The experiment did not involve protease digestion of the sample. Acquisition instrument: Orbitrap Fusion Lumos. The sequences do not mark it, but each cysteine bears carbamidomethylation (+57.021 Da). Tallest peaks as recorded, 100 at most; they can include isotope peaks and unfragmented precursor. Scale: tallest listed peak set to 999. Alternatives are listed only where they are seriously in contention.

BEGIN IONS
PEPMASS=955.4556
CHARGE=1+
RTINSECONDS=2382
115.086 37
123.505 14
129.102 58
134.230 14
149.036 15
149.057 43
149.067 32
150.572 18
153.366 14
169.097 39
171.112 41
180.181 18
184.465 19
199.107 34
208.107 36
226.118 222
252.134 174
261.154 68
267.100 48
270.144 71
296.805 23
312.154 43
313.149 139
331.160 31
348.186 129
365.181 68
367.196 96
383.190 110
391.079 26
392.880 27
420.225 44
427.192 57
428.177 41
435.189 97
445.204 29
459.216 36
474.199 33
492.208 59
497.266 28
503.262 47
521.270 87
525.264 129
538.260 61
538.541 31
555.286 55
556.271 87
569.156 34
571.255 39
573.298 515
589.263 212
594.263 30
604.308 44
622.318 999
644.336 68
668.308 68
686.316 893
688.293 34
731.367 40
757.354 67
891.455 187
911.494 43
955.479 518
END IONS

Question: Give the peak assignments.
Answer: 267.100 = y2, 435.189 = y4, 492.208 = y5, 589.263 = y6, 686.316 = y7, 757.354 = y8, 199.107 = b2, 270.144 = b3, 367.196 = b4, 521.270 = b6, 474.199 = y5-18, 525.264 = y6-64, 571.255 = y6-18, 622.318 = y7-64, 668.308 = y7-18, 503.262 = b6-18, 171.112 = a2, 891.455 = p-64, 226.118 = internal GPA, 252.134 = internal PPG, 420.225 = internal PAPPG

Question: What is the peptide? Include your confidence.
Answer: {"TPAPPGPATM[+15.9949]": 0.99}

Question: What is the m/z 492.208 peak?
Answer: The signal at m/z 492.208 is annotated y5: the last 5 residues (GPATM), charge 1+.

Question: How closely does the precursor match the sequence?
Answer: Calculated m/z: 955.4553; error: +0.3 ppm.

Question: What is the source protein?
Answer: Non-POU domain-containing octamer-binding protein (NONO, Q15233), residues 410 to 419.

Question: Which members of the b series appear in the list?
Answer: b2, b3, b4 and b6.